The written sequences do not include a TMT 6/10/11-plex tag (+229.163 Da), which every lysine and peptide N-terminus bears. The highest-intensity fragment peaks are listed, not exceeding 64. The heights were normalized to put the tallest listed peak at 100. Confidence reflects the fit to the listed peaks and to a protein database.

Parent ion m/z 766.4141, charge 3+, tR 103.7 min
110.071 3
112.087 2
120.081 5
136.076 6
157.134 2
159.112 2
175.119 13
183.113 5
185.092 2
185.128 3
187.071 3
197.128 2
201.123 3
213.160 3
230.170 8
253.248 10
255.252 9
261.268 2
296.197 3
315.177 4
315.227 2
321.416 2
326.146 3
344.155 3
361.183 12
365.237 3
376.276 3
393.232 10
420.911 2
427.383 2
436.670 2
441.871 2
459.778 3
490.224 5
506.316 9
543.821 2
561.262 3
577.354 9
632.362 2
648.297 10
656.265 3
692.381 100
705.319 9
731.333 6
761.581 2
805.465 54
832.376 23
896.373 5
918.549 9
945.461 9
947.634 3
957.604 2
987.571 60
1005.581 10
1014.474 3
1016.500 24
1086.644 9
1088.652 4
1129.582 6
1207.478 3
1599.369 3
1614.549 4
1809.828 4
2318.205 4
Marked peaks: 175.119 -> y(1); 361.183 -> y(3); 490.224 -> y(4); 561.262 -> y(5); 648.297 -> y(6); 896.373 -> y(8); 393.232 -> b(1); 506.316 -> b(2); 577.354 -> b(3); 692.381 -> b(4); 805.465 -> b(5); 918.549 -> b(6); 1005.581 -> b(7); 344.155 -> y(3)-17; 731.333 -> y(7)-64; 832.376 -> y(8)-64; 945.461 -> y(9)-64; 1016.500 -> y(10)-64; 1129.582 -> y(11)-64; 987.571 -> b(7)-18; 1086.644 -> b(8)-18; 365.237 -> a(1); 157.134 -> int LA-28; 183.113 -> int LS-18; 185.128 -> int LA; 187.071 -> int AD; 201.123 -> int LS; 213.160 -> int VL; 112.087 -> imm. R-17; 136.076 -> imm. Y; 230.170 -> tag ion
Hits:
  YLADILSVLALTM(ox)SAEGER | near certain, 99%
Chemical formula: C98[13C]4H170N23[15N]O33S | Mass error: +0.8 ppm | Cleavages seen: 13 of 18 | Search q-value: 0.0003 | Observed mass: 2296.220 Da | Residues whose order the peaks leave open: V8-L11, T12-M13, G17-E18

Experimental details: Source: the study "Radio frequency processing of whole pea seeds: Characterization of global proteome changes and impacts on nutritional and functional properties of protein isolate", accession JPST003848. The sample is from Lathyrus oleraceus subsp. oleraceus. Sample details: material: seed protein isolate. The digest was prepared with trypsin. The instrument in this experiment was Q Exactive.